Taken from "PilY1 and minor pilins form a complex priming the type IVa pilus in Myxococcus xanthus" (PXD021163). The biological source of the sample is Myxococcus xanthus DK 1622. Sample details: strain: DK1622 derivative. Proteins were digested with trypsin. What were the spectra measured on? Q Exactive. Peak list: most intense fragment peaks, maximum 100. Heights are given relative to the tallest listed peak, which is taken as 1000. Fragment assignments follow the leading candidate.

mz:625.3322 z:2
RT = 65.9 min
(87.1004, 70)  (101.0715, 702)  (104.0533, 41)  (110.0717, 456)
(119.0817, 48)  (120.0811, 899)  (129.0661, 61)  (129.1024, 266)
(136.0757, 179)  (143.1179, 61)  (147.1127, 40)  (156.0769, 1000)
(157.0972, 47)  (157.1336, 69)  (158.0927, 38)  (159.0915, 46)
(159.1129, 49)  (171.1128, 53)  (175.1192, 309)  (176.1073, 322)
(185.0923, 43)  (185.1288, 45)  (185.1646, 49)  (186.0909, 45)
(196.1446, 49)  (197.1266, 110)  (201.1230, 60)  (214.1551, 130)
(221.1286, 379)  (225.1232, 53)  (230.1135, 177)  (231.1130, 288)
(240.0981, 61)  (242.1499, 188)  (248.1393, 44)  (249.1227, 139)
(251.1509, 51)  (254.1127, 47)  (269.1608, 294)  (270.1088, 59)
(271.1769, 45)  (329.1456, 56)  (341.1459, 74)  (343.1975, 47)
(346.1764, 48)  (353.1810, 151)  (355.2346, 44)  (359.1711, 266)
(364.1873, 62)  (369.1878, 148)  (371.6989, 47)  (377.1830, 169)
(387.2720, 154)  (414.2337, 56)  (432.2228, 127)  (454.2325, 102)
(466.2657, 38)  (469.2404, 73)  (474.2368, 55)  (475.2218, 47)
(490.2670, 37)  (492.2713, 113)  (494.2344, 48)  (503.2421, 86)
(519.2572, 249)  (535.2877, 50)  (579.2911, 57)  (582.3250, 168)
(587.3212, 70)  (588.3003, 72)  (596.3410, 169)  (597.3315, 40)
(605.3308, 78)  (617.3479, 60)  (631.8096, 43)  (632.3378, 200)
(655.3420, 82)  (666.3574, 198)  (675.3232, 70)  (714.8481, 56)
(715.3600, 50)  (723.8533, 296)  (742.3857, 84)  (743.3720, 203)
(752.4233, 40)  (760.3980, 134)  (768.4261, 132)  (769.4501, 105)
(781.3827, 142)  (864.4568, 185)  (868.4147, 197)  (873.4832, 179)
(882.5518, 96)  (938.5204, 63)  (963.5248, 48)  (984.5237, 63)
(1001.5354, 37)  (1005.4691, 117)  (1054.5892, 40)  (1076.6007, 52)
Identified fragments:
y1	156.08
imm. F	120.08
imm. Q	101.07
imm. H	110.07
a2	221.13
y2	269.16
b2-H2O	231.11
b3-H2O	359.17
y4	519.26
y6-NH3	743.37
y5	632.34
int. QI	242.15
y7	873.48
imm. Y	136.08
int. TQ	230.11
b3	377.18
b2	249.12
y6	760.40
int. QI-CO	214.16
y3	432.22
y8-H2O²⁺	492.27
y6-H2O	742.39
y8-NH3	984.52
int. LSY	364.19
int. LS	201.12
y2-H2O	251.15
int. LSY-H2O	346.18
int. TQI	343.20
y6-H2O²⁺	371.70
int. IQL	355.23
y8	1001.54
b4	490.27
Possible identities:
- FTQIQLSYLH, 0.50
- FTQLQLSYLH, 0.50
These differ only by I and L, which have the same mass.
Neutral mass: 1248.650 Da